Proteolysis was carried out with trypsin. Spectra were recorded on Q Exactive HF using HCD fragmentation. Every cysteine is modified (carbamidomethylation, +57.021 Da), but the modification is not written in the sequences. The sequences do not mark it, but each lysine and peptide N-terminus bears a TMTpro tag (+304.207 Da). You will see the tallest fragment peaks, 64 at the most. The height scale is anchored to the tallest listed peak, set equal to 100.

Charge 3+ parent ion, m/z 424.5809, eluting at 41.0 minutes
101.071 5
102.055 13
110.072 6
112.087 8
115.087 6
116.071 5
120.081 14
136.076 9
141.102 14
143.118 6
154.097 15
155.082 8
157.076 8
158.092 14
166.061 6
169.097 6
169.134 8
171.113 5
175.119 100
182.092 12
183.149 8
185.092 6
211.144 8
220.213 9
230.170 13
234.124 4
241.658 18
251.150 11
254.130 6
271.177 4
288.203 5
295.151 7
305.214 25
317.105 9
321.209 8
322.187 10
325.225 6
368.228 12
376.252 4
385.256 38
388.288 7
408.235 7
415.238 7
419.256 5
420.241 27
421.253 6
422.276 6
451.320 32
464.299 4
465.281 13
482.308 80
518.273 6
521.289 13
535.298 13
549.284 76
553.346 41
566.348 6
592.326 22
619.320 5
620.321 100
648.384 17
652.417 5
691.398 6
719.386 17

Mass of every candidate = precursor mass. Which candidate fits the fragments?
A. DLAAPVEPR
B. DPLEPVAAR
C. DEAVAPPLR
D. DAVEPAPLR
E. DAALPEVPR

Choice C (DEAVAPPLR). Looking at matched b and y ions, we get 2 for A, 2 for B, 11 for C, 6 for D and 2 for E.

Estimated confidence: firm
Peaks accounted for: 620.321: b3, 175.119: y1, 482.308: y4, 549.284: b2, 553.346: y5, 385.256: y3, 420.241: b1, 305.214: whole tag, 592.326: a3, 241.658: y4^2, 719.386: b4, 141.102: int(AP-CO), 158.092: y1-NH3, 521.289: a2, 102.055: imm E, 465.281: y4-NH3, 368.228: y3-NH3, 183.149: int(PL-CO), 211.144: int(PL), 112.087: imm R-NH3, 143.118: int(AV-CO), 691.398: a4, 169.097: int(AP), 652.417: y6, 171.113: int(AV), 288.203: y2, 271.177: y2-NH3, 464.299: y4-H2O